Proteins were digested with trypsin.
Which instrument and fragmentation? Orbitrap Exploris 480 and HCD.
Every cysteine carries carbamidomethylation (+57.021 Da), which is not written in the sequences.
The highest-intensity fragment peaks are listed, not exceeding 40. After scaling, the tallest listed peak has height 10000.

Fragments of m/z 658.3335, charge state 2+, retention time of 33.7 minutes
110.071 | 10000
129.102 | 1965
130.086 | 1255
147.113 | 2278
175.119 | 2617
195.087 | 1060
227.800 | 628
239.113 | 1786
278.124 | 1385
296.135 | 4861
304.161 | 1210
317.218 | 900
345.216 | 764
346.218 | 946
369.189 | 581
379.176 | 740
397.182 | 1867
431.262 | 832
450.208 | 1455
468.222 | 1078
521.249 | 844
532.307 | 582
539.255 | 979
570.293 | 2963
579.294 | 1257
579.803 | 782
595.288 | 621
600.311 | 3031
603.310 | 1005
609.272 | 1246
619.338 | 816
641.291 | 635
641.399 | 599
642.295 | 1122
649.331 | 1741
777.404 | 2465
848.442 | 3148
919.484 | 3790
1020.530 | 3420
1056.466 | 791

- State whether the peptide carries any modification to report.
  None.

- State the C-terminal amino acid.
  Lysine (K).

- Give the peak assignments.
  - H immonium, 110.071
- y(1)-H2O, 129.102
- y(1)-NH3, 130.086
- y(1), 147.113
- internal-GH, 195.087
- internal-HT, 239.113
- b(3)-H2O, 278.124
- b(3), 296.135
- y(3), 317.218
- a(4), 369.189
- b(4)-H2O, 379.176
- b(4), 397.182
- y(4), 431.262
- b(5)-H2O, 450.208
- b(5), 468.222
- b(6)-H2O, 521.249
- y(5), 532.307
- b(6), 539.255
- y(12)-H2O^2+, 570.293
- y(12)^2+, 579.294
- y(6), 619.338
- parent-H2O^2+, 649.331
- y(8), 777.404
- y(9), 848.442
- y(10), 919.484
- y(11), 1020.530
- b(12), 1056.466

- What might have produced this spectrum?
  TGHTAAGTSTNGIK
Assignment confidence: 99%